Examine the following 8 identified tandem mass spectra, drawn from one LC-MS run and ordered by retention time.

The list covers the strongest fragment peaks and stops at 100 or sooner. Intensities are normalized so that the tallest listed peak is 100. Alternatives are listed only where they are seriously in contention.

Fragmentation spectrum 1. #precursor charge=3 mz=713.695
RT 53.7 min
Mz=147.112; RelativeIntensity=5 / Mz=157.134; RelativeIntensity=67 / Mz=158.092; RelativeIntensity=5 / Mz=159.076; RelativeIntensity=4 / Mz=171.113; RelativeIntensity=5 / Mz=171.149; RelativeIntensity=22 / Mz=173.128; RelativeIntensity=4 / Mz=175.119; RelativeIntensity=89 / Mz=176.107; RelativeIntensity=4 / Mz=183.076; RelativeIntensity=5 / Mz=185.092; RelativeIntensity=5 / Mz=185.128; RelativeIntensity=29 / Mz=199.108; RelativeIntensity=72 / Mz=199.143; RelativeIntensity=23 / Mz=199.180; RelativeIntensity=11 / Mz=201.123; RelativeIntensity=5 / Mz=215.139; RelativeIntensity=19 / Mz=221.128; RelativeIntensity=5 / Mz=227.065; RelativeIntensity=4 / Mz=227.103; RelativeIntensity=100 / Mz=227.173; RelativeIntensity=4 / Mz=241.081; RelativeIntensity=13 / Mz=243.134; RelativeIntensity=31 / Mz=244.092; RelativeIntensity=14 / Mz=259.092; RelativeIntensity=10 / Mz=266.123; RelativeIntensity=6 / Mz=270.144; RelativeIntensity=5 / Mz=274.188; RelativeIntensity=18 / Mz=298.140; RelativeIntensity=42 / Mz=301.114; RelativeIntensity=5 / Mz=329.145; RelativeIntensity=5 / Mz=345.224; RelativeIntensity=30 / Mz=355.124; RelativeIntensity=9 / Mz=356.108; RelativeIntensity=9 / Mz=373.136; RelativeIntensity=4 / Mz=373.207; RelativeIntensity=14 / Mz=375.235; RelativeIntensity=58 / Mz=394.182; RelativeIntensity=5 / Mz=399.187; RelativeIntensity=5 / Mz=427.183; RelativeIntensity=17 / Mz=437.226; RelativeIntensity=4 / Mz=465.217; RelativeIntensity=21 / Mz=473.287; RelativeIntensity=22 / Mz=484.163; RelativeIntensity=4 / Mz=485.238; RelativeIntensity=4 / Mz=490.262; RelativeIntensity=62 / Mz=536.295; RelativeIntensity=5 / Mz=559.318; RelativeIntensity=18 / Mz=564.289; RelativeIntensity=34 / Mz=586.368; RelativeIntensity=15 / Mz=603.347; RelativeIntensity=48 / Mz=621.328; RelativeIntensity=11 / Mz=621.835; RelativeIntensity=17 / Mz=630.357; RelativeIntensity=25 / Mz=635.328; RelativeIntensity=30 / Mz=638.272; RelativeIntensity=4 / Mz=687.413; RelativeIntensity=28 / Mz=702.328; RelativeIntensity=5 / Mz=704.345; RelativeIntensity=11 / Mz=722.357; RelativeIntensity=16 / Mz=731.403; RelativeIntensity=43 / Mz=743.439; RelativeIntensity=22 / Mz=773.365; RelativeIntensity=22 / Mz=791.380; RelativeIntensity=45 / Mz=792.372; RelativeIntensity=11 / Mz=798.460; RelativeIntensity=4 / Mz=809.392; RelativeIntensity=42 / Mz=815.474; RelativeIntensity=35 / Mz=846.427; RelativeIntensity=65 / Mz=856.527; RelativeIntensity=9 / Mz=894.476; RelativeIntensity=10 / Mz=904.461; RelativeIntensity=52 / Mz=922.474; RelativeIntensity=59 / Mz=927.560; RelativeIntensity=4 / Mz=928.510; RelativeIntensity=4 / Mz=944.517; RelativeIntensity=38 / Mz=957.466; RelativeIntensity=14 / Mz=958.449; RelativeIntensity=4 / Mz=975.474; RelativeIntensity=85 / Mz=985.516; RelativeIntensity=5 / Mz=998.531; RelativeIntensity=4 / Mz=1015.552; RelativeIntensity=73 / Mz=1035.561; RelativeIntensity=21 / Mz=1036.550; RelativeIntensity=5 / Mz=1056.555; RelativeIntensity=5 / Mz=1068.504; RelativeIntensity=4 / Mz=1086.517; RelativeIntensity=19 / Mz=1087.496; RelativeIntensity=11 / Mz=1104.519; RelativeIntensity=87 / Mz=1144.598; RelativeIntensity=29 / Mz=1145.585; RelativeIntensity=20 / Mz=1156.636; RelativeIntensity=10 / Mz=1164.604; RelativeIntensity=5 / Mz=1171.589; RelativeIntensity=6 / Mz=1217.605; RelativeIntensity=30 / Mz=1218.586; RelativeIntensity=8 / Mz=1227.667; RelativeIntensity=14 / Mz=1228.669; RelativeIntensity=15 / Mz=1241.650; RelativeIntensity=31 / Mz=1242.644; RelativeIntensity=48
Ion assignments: y1 at 175.119 | y2 at 274.188 | y3 at 375.235 | y4 at 490.262 | y5 at 603.347 | y6 at 731.403 | y7 at 846.427 | y8 at 975.474 | y9 at 1104.519 | y10 at 1217.605 | b4 at 394.182 | b5 at 465.217 | b6 at 564.289 | b7 at 635.328 | b8 at 722.357 | b9 at 809.392 | b10 at 922.474 | b11 at 1035.561 | b12 at 1164.604 | y1-NH3 at 158.092 | y8-H2O at 957.466 | y8-NH3 at 958.449 | y9-H2O at 1086.517 | y9-NH3 at 1087.496 | b2-NH3 at 183.076 | b8-H2O at 704.345 | b9-H2O at 791.380 | b9-NH3 at 792.372 | b10-H2O at 904.461 | a5 at 437.226 | a6 at 536.295 | a10 at 894.476 | internal AS at 159.076 | internal AV at 171.113 | internal SL-CO at 173.128 | internal SL at 201.123 | internal LE-CO at 215.139 | internal EE-H2O at 241.081 | internal LE at 243.134 | internal DQ at 244.092 | internal EE at 259.092 | internal GHA at 266.123 | internal EDQ-H2O at 355.124 | internal EDQ at 373.136
Candidates, best first:
1. AQGHAVASSLLEEDQLDTVR (confident, 99%)

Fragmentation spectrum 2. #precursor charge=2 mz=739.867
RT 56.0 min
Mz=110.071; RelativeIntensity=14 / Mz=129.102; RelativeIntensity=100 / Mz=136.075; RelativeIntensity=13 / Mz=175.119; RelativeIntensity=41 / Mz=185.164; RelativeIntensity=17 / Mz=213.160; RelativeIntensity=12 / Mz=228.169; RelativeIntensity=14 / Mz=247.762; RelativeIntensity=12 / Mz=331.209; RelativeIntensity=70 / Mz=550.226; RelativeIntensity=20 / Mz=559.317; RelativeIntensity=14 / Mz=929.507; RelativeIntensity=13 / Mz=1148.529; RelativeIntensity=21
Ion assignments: y1 at 175.119 | y3 at 331.209 | y5 at 559.317 | y9 at 929.507 | b4 at 550.226 | b10 at 1148.529 | Y immonium at 136.075
Candidates, best first:
1. RYDDALADLDGVR (probable, 90%)

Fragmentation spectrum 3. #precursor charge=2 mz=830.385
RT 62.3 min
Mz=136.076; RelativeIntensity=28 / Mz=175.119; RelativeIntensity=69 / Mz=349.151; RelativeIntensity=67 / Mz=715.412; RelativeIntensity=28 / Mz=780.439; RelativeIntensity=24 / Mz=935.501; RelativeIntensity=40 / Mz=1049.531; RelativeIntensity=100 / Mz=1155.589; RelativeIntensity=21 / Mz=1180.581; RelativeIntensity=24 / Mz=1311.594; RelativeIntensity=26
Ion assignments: y1 at 175.119 | y7 at 715.412 | y9 at 935.501 | y10 at 1049.531 | y11 at 1180.581 | y12 at 1311.594 | b3 at 349.151 | Y immonium at 136.076
Candidates, best first:
1. YGQMMNGYAVEAGLR (probable, 90%)

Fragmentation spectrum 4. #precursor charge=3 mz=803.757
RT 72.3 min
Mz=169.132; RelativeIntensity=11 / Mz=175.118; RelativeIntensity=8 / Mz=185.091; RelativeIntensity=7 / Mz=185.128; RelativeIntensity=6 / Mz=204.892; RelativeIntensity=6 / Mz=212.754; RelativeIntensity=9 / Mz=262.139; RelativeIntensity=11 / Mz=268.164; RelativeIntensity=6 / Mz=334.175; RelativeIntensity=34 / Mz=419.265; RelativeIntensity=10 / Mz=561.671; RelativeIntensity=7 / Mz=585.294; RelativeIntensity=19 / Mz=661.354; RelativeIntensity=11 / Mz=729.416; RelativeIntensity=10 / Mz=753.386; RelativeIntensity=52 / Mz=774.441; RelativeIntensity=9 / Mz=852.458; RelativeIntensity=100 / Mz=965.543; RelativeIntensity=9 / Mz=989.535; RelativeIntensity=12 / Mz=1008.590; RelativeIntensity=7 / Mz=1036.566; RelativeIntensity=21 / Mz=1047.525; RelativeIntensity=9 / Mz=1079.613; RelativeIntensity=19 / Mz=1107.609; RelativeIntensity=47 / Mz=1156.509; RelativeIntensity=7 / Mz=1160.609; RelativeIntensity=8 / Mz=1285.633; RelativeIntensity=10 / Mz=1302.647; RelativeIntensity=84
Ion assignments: y2 at 262.139 | y6 at 661.354 | y7 at 774.441 | y9 at 989.535 | y12 at 1302.647 | b5 at 585.294 | b7 at 753.386 | b8 at 852.458 | b9 at 965.543 | b10 at 1036.566 | b11 at 1107.609 | y12-NH3 at 1285.633 | a11 at 1079.613 | internal PS at 185.091 | internal LA at 185.128 | internal PAV at 268.164
Candidates, best first:
1. RDELAPAVLAAPSENTLNTALDK (probable, 90%)

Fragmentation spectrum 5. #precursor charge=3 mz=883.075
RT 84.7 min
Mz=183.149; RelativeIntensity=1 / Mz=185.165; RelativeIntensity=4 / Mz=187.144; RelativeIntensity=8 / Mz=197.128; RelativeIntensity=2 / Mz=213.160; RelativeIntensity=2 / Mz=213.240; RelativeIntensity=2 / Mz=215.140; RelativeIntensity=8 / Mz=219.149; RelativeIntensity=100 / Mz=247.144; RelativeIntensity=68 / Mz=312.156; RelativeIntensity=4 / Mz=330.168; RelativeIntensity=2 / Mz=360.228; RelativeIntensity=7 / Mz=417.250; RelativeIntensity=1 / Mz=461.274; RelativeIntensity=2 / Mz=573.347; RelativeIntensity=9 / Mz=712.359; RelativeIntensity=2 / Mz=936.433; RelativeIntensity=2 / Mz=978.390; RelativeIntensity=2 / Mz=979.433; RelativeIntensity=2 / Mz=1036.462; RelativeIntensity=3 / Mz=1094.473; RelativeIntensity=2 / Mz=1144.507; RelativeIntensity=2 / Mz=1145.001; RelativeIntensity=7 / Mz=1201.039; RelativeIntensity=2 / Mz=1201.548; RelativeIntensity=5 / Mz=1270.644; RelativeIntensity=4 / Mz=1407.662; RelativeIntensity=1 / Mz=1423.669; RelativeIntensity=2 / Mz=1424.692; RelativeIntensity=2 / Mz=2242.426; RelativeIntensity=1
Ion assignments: y3 at 417.250 | y4 at 573.347 | y11++ at 712.359 | y17++ at 1036.462 | y19++ at 1144.507 | y20++ at 1201.039 | b2 at 247.144 | b3 at 360.228 | b4 at 461.274 | a2 at 219.149 | internal VL-CO at 185.165 | internal LT-CO at 187.144 | internal LT-H2O at 197.128 | internal VL at 213.160 | internal LT at 215.140 | internal LTD-H2O at 312.156 | internal LTD at 330.168
Candidates, best first:
1. FVLTDSNC[Carbamidomethyl]ATDWESVYADRLER (probable, 90%)

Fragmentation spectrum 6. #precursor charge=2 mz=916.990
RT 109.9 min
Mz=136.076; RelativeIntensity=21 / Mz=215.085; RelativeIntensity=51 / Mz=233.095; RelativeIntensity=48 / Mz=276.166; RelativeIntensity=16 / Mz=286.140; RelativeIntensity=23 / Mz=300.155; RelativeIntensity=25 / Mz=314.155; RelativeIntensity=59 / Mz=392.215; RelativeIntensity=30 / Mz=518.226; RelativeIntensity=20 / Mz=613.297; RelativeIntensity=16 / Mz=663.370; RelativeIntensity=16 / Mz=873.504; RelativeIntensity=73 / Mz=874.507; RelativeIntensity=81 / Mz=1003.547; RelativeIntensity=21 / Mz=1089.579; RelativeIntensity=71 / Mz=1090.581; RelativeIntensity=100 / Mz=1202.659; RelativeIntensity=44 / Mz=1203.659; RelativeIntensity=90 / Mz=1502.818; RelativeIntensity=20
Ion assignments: y4 at 392.215 | y7 at 663.370 | y9 at 873.504 | y11 at 1089.579 | y12 at 1202.659 | b2 at 233.095 | b5 at 518.226 | b2-H2O at 215.085 | b3-H2O at 314.155 | b6-H2O at 613.297 | internal VAD at 286.140 | internal ADI at 300.155 | y9 M+1 at 874.507
Candidates, best first:
1. MTVADIISEPLSAIGTSK (probable, 90%)

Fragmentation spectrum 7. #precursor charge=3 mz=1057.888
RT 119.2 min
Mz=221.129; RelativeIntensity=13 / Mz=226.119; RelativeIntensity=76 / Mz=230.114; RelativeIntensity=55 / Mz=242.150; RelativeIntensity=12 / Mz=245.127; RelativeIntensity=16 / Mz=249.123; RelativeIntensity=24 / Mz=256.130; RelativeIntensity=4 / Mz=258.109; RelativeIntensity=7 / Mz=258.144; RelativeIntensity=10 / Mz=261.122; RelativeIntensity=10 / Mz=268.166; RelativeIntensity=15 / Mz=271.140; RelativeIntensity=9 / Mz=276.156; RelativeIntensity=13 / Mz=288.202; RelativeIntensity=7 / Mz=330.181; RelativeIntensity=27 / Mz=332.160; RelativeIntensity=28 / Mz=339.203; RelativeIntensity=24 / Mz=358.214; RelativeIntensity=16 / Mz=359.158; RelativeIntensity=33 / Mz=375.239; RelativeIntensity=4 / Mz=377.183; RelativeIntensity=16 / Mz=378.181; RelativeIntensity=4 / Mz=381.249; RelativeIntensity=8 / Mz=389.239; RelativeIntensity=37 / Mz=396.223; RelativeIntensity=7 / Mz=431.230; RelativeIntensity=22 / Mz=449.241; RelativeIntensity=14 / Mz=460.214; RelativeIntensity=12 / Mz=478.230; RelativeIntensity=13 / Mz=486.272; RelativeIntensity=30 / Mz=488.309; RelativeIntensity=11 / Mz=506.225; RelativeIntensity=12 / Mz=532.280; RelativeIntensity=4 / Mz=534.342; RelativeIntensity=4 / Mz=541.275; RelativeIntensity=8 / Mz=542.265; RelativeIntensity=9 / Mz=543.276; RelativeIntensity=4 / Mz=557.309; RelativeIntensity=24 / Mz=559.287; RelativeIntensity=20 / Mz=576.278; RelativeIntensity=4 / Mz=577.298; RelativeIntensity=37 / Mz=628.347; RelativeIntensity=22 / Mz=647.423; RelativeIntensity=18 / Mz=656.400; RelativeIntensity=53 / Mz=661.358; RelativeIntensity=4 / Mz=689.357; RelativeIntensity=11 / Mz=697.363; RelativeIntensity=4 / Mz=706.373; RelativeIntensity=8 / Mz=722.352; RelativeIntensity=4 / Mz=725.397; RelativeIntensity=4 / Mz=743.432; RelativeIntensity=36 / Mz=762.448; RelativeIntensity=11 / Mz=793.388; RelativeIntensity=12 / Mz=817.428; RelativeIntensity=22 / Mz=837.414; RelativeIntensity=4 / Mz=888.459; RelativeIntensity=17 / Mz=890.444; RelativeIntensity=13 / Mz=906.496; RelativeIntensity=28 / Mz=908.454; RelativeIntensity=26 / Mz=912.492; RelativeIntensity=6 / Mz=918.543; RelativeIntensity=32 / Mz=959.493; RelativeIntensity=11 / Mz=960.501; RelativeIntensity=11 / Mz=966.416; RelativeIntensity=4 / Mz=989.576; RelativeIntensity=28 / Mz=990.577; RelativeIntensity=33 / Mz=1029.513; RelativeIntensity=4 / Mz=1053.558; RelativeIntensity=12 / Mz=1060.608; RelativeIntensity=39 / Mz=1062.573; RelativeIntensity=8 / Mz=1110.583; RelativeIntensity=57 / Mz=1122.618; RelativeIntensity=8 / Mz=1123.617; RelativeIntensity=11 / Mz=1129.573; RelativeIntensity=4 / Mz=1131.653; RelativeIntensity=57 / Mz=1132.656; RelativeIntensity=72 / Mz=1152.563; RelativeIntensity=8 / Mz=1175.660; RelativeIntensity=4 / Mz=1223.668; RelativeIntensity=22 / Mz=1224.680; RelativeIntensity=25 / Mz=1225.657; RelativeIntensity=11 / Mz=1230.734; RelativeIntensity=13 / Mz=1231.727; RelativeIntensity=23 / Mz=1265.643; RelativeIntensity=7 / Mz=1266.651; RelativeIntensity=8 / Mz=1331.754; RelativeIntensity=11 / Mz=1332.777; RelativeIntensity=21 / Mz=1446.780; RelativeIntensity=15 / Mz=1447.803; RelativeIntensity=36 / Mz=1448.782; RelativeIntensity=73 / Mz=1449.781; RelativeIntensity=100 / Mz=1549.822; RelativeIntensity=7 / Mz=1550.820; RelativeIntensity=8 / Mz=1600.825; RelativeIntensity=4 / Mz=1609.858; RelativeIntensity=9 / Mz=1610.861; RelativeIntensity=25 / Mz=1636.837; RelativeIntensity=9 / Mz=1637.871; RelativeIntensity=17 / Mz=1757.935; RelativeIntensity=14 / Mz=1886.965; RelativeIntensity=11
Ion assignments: y2 at 276.156 | y3 at 389.239 | y4 at 488.309 | y6 at 656.400 | y7 at 743.432 | y8 at 906.496 | y9 at 1053.558 | y10 at 1110.583 | y11 at 1223.668 | y13 at 1448.782 | y14 at 1549.822 | y15 at 1636.837 | b4 at 449.241 | b5 at 577.298 | b7 at 837.414 | b8 at 908.454 | b10 at 1152.563 | b11 at 1265.643 | y2-H2O at 258.144 | b3-H2O at 330.181 | b4-H2O at 431.230 | b5-H2O at 559.287 | b8-H2O at 890.444 | internal AAS at 230.114 | internal SPA at 256.130 | internal PAV at 268.166 | internal QAA at 271.140 | internal PYA at 332.160 | internal PQL at 339.203 | internal PFL at 358.214 | internal FTQ at 377.183 | internal PAVL at 381.249 | internal PQLG at 396.223 | internal TFTQ at 478.230 | internal PFLQ at 486.272 | internal PFLQA at 557.309 | internal PYAPF at 576.278 | internal PFLQAA at 628.347 | y11 M+1 at 1224.680 | b11 M+1 at 1266.651 | y13 M+1 at 1449.781 | y14 M+1 at 1550.820
Candidates, best first:
1. VTFTQPYAPFLQAASTPQLGFYSPAVLEK (confident, 99%)

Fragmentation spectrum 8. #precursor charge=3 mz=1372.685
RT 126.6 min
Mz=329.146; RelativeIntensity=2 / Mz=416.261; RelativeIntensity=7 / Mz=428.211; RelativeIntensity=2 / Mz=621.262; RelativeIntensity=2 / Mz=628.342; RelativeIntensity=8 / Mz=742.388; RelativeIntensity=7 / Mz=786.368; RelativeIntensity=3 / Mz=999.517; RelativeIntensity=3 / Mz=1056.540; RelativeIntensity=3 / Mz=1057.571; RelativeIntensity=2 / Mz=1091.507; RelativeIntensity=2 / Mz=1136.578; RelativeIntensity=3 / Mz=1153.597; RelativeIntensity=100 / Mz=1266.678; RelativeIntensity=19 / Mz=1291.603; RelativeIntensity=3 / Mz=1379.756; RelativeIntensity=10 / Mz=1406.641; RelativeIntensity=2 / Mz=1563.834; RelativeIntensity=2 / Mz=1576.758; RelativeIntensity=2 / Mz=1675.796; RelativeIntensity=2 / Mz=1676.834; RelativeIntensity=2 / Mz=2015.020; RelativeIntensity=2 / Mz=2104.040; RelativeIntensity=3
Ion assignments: y3 at 416.261 | y5 at 628.342 | y6 at 742.388 | y9 at 999.517 | y10 at 1056.540 | y11 at 1153.597 | y12 at 1266.678 | y13 at 1379.756 | b7 at 786.368 | b10 at 1091.507 | b12 at 1291.603 | b13 at 1406.641 | b15 at 1576.758 | b16 at 1675.796 | y11-NH3 at 1136.578 | internal ADAA at 329.146
Candidates, best first:
1. KNDLDEAGTFTVDGLVADAAVGDYDALLLPGGTVNPDQLR (probable, 90%)

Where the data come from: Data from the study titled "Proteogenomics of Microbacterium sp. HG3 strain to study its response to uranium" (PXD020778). The specimen is from Microbacterium sp. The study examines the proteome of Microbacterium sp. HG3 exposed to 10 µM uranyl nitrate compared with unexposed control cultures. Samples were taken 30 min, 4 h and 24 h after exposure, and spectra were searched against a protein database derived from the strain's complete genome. Conditions of this sample: strain: HG3. Proteolysis was carried out with trypsin. What were the spectra measured on? Q Exactive HF.